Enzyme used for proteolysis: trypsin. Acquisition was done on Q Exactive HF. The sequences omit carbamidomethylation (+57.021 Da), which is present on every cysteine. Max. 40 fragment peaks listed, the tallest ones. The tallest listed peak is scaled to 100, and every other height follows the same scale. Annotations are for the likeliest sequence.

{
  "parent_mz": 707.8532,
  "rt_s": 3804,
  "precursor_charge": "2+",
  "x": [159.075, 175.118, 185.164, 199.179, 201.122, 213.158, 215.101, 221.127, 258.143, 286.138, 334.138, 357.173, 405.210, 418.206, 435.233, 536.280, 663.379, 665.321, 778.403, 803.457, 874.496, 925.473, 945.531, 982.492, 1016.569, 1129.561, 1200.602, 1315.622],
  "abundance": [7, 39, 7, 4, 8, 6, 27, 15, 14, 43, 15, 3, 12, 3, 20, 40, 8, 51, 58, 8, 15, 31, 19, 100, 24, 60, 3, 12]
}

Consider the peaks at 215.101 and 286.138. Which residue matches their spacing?
Here the gap is 71.037, a match for alanine (A) with its residue mass of 71.037.

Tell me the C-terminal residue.
Arginine [R].

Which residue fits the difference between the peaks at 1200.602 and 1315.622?
The gap comes to 115.020. The residue that fits is asparagine (N) with deamidation, residue mass 115.027.

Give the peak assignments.
m/z 175.118: y(1)
m/z 215.101: b(2)
m/z 258.143: a(3)
m/z 286.138: b(3)
m/z 334.138: N(deam)AF internal
m/z 418.206: y(3)-NH3
m/z 435.233: y(3)
m/z 536.280: y(4)
m/z 665.321: y(5)
m/z 778.403: y(6)
m/z 925.473: y(7)
m/z 982.492: y(8)
m/z 1129.561: y(9)
m/z 1200.602: y(10)
m/z 1315.622: y(11)

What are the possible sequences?
VN(deam)AFGFIETPYR (99%)

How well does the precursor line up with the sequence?
Calculated m/z 707.8537 implies an error of -0.7 ppm.

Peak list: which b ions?
b2 and b3.

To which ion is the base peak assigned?
At m/z 982.492 the ion is y(8), which denotes the last 8 residues (GFIETPYR), charge 1+.

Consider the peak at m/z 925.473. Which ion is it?
The peak at m/z 925.473 is the ion y(7), which here means the last 7 residues (FIETPYR), charge 1+.